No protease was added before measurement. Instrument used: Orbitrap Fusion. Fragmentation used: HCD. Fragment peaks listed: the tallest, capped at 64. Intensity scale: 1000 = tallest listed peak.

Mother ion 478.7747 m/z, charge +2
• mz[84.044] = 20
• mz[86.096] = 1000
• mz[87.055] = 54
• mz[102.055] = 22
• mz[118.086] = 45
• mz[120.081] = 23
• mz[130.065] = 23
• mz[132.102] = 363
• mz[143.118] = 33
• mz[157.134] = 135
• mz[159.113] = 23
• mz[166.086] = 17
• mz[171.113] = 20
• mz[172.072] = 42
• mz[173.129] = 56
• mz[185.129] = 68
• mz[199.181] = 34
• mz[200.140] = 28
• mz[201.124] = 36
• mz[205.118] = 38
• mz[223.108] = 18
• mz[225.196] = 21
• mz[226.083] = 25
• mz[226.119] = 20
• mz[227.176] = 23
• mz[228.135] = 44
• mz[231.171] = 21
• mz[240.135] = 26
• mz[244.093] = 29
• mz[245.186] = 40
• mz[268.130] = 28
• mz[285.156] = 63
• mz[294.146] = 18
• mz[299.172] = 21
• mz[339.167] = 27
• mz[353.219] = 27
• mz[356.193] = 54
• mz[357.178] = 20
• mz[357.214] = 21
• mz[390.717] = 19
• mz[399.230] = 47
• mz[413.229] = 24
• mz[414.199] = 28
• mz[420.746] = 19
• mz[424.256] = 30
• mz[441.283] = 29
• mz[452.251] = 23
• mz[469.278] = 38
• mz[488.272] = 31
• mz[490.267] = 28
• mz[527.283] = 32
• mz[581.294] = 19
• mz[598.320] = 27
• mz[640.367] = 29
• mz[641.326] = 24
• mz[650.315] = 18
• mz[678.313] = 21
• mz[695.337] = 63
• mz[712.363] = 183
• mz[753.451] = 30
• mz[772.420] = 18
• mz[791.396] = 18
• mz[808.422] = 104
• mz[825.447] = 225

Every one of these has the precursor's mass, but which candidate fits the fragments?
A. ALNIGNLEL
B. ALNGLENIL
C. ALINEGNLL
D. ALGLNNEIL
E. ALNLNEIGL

B

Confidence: 0.99
Peaks accounted for:
- 84.044: Imm-E-H2O
- 86.096: Imm-L/I
- 87.055: Imm-N
- 102.055: Imm-E
- 132.102: y1
- 143.118: int(GL-CO)
- 157.134: a2
- 171.113: int(GL)
- 172.072: int(NG)
- 185.129: b2
- 200.140: int(LN-CO)
- 226.083: int(EN-H2O)
- 227.176: y2-H2O
- 228.135: int(LN)
- 244.093: int(EN)
- 245.186: y2
- 285.156: int(LNG)
- 299.172: b3
- 339.167: b4-NH3
- 356.193: b4
- 357.178: int(LEN)
- 414.199: int(NGLE)
- 441.283: a5
- 452.251: b5-NH3
- 469.278: b5
- 488.272: y4
- 581.294: b6-NH3
- 598.320: b6
- 640.367: y6-H2O
- 695.337: b7-NH3
- 712.363: b7
- 772.420: y7
- 808.422: b8-NH3
- 825.447: b8